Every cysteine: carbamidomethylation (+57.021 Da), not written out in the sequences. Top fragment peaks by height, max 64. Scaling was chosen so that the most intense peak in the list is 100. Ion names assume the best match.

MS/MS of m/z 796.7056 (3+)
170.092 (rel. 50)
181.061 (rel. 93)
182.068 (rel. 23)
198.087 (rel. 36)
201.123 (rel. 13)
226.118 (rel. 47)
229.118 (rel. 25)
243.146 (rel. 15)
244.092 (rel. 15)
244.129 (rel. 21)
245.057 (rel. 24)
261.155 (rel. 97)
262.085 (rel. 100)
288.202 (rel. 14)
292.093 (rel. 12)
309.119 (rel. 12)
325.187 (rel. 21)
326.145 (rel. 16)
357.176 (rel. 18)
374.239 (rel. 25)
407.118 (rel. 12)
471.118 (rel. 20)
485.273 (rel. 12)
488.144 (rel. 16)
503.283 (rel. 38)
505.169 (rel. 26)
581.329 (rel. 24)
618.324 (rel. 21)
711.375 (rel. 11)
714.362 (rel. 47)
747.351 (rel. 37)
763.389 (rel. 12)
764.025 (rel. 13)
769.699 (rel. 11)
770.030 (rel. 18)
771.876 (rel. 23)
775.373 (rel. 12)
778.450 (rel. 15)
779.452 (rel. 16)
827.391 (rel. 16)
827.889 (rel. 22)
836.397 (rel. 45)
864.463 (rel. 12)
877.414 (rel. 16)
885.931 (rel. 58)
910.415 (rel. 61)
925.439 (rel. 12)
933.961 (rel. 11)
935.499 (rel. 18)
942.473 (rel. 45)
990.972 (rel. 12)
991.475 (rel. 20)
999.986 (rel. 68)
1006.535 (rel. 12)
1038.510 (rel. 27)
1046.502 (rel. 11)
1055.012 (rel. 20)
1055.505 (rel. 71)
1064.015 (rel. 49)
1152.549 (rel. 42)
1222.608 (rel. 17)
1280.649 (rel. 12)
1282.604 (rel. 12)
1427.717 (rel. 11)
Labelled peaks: y2 (261.155) | y3 (374.239) | y4 (503.283) | y6 (747.351) | y7 (910.415) | y8 (1038.510) | y9 (1152.549) | y10 (1280.649) | y11 (1427.717) | y11^2 (714.362) | y12^2 (771.876) | y13^2 (836.397) | y14^2 (885.931) | y15^2 (942.473) | y16^2 (999.986) | y17^2 (1064.015) | b2 (262.085) | b4 (505.169) | y2-H2O (243.146) | y2-NH3 (244.129) | y4-H2O (485.273) | y13-H2O^2 (827.391) | y13-NH3^2 (827.889) | y14-NH3^2 (877.414) | y15-NH3^2 (933.961) | y16-H2O^2 (990.972) | y16-NH3^2 (991.475) | y17-H2O^2 (1055.012) | y17-NH3^2 (1055.505) | b2-CH4SO (198.087) | b2-NH3 (245.057) | b3-CH4SO (326.145) | b4-NH3 (488.144) | prec-CH4SO^3 (775.373) | int(DL-CO) (201.123) | int(DL) (229.118) | int(QD) (244.092) | int(QDL) (357.176)
Best match: NM(ox)QDLVEDFKNKYEDEINK - very high, 99%
PTMs: oxidation on M2; Elemental formula: C102H158N26O38S; Calculated mass: 2387.0951 Da; Error: -0.1 ppm; Intensity explained: 69%; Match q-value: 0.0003; Protein's organism: Homo sapiens

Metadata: Organism: Homo sapiens. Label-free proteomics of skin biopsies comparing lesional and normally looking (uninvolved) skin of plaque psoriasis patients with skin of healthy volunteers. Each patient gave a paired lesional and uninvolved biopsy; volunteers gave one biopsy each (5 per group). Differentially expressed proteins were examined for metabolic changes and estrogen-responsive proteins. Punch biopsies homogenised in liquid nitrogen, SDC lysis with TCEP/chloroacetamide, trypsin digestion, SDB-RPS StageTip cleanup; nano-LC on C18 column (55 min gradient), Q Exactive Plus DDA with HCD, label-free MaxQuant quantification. Protease: trypsin. Dissociation method: HCD.